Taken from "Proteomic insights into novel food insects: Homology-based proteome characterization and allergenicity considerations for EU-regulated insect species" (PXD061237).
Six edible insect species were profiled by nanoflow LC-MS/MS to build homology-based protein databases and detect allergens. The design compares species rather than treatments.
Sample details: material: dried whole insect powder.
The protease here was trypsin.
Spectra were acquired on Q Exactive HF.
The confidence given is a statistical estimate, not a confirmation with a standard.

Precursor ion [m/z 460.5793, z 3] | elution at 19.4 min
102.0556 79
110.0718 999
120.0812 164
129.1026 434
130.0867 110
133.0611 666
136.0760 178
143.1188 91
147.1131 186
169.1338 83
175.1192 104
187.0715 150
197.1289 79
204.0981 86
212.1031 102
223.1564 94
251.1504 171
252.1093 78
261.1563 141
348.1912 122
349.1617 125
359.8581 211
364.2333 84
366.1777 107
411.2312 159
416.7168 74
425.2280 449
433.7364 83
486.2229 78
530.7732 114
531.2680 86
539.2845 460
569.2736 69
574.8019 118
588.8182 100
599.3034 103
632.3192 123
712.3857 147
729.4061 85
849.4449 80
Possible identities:
  VPNHHLLHIDAN [moderate, 70%]
  other [very weak, 30%]
Observed mass: 1378.716 Da
Assignments: Imm-H 110.0718; y1 133.0611; a2 169.1338; y2-NH3 187.0715; b2 197.1289; y2 204.0981; int. PNH 349.1617; int. HLL 364.2333; int. HID 366.1777; int. PNHH 486.2229; y5 569.2736; b10++ 588.8182; int. PNHHL 599.3034; y11-NH3++ 632.3192; int. PNHHLL 712.3857